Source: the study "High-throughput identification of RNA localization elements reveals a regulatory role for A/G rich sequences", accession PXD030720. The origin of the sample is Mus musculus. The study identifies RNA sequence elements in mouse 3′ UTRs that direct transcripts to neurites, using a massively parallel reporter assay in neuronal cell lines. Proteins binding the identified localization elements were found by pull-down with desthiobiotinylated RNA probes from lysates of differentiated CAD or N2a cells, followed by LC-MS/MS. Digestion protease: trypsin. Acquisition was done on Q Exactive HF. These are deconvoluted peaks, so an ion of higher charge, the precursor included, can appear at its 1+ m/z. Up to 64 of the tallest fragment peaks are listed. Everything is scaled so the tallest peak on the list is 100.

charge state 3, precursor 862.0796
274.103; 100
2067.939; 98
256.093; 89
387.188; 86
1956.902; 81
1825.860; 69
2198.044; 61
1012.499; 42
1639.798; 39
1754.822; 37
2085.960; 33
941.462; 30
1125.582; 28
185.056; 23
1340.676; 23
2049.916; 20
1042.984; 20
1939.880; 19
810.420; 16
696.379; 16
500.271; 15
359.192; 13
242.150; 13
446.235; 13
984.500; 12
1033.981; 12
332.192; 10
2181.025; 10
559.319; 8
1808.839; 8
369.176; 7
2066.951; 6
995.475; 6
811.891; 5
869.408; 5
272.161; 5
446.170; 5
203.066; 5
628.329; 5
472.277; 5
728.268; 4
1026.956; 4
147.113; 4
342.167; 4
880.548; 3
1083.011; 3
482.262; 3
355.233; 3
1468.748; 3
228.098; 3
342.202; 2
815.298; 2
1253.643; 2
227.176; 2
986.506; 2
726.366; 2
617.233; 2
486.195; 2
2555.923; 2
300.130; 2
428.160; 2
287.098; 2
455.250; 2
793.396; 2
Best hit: DSALIQMADGNQSQLAMNHLNGQK 99%
Modified residues: none
Molecular formula: C105H174N34O38S2
Monoisotopic mass: 2583.2170 Da
Intensity explained: 91%
Backbone bonds with an ion: 19 of 23
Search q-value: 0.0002
Precursor neutral mass: 2583.217 Da
Residues the ladder does not order: D1-S2, G10-Q12, G22-Q23
Peak labels: 147.113 is y1, 185.056 is b2-H2O, 203.066 is b2, 227.176 is internal LI, 242.150 is internal IQ, 256.093 is b3-H2O, 272.161 is internal SAL, 274.103 is b3, 287.098 is internal DGN, 300.130 is internal GNQ, 332.192 is y3, 355.233 is internal LIQ, 359.192 is a4, 369.176 is b4-H2O, 387.188 is b4, 446.170 is internal QMAD, 446.235 is y4, 472.277 is a5, 482.262 is b5-H2O, 500.271 is b5, 559.319 is y5, 628.329 is b6, 696.379 is y6, 793.396 is y7-NH3, 810.420 is y7, 811.891 is y15-NH3^2+, 869.408 is y16-NH3^2+, 941.462 is y8, 995.475 is y9-NH3, 1012.499 is y9, 1033.981 is y19-H2O^2+, 1042.984 is y19^2+, 1125.582 is y10, 1253.643 is y11, 1340.676 is y12, 1639.798 is y15, 1754.822 is y16, 1808.839 is y17-NH3, 1825.860 is y17, 1939.880 is y18-NH3, 1956.902 is y18, 2066.951 is y19-H2O, 2067.939 is y19-NH3, 2181.025 is y20-NH3, 2198.044 is y20